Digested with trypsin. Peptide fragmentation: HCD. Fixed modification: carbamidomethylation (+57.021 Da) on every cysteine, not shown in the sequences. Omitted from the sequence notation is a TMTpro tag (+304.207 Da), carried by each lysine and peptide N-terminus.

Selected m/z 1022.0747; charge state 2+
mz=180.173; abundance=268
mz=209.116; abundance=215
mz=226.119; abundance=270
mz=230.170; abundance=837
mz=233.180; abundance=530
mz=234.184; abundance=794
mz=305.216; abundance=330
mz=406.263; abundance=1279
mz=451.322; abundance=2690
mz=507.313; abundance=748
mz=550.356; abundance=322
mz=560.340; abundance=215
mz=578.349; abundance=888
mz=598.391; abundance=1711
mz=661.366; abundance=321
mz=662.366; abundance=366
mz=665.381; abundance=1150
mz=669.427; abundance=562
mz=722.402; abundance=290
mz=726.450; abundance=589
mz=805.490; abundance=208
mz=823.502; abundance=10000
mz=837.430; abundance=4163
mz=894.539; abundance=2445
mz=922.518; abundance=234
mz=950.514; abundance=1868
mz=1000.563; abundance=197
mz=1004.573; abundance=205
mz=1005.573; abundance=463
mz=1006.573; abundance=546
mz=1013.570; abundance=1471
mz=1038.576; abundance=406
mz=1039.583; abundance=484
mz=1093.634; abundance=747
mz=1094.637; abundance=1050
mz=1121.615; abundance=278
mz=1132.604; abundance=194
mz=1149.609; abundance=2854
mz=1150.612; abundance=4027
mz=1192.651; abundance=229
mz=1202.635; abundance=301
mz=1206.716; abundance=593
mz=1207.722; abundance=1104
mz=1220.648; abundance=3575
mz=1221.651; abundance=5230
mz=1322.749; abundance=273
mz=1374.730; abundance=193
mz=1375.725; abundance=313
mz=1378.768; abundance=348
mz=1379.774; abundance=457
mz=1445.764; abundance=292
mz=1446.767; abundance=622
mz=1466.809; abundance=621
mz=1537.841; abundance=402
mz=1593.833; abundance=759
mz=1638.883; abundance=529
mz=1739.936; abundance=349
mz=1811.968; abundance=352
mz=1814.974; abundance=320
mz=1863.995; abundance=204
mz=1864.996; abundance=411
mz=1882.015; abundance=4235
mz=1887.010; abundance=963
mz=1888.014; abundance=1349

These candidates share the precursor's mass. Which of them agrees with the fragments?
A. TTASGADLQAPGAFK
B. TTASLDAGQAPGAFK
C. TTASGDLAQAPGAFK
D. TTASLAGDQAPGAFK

C fits best. How many b and y ions match? 17 for A, 15 for B, 20 for C and 15 for D.

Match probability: 99%
Fragment assignments: y1 451.322 | y2 598.391 | y3 669.427 | y4 726.450 | y5 823.502 | y6 894.539 | y8 1093.634 | y9 1206.716 | y11 1378.768 | b1 406.263 | b2 507.313 | b3 578.349 | b4 665.381 | b5 722.402 | b6 837.430 | b7 950.514 | b9 1149.609 | b10 1220.648 | b12 1374.730 | b13 1445.764 | y7-NH3 1005.573 | b3-H2O 560.340 | b10-H2O 1202.635 | a3 550.356 | a7 922.518 | a9 1121.615 | a10 1192.651 | prec-NH3++ 1013.570 | int APG 226.119 | intact tag 305.216 | y7-NH3 M+1 1006.573 | b9 M+1 1150.612 | b10 M+1 1221.651 | b12 M+1 1375.725 | y11 M+1 1379.774